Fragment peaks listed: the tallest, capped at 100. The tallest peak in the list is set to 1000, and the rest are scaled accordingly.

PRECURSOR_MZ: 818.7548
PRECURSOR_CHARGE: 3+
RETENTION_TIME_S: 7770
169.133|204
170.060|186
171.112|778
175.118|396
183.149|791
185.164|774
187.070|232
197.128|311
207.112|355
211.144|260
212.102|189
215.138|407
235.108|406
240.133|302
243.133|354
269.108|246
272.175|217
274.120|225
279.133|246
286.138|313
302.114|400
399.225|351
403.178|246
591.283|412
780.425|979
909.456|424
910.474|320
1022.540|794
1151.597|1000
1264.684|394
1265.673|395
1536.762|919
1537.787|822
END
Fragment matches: 780.425: y7, 909.456: y8 +E, 1022.540: y9 +L, 1151.597: y10 +E, 1264.684: y11 +L, 1536.762: y14 +GSQ, 171.112: b2 +LG, 399.225: b4 +ID, 286.138: int GID
What it could be:
1. LGIDWSFVGSQLELEGVDSFKK | highly likely
Calculated mass: 2453.2478 Da; Explained intensity: 41%; Precursor neutral mass: 2453.243 Da

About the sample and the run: organism=Glycine max. The sample: material: leaf; setting: growth chamber, vermiculite; time: 28 days after planting. For digestion, trypsin was used. Tandem mass spectra were obtained on Q Exactive HF.